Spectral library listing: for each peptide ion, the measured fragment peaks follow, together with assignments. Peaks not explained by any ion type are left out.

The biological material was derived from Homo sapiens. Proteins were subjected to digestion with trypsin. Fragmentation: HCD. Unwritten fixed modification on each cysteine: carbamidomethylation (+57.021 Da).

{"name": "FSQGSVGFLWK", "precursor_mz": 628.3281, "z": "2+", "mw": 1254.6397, "peaks": [[1108.580, 24, "y10+"], [1090.570, 5, "y10-H2O+"], [1021.549, 18, "y9+"], [1004.523, 26, "y9-NH3+"], [1003.537, 5, "y9-H2O+"], [893.490, 100, "y8+"], [875.478, 4, "y8-H2O+"], [836.468, 22, "y7+"], [749.436, 21, "y6+"], [650.368, 50, "y5+"], [645.301, 2, "b7-H2O+"], [619.323, 2, "precursor-H2O++"], [593.346, 12, "y4+"], [588.278, 2, "b6-H2O+"], [546.282, 4, "y10-NH3++"], [511.278, 5, "y9++"], [504.261, 2, "GFLW internal"], [502.273, 39, "y9-H2O++"], [489.211, 2, "b5-H2O+"], [446.277, 18, "y3+"], [420.189, 3, "b4+"], [363.167, 2, "b3+"], [345.157, 13, "b3-H2O+"], [333.193, 33, "y2+"], [318.182, 4, "GFL internal"], [316.166, 3, "y2-NH3+"], [315.182, 2, "y2-H2O+"], [300.171, 2, "LW internal"], [273.120, 4, "SQG internal"], [255.109, 2, "SQG-H2O internal"], [235.108, 18, "b2+"], [217.098, 5, "b2-H2O+"], [216.098, 10, "SQ internal"], [207.113, 31, "a2+"], [205.097, 2, "GF internal"], [198.088, 2, "SQ-H2O internal"], [187.108, 4, "SV internal"], [186.088, 3, "QG internal"], [159.113, 9, "SV-CO internal"], [159.092, 9, "Imm-W"], [147.113, 14, "y1+"], [130.087, 5, "y1-NH3+"], [129.102, 8, "y1-H2O+"], [120.081, 65, "Imm-F"]]}
Estimated confidence: high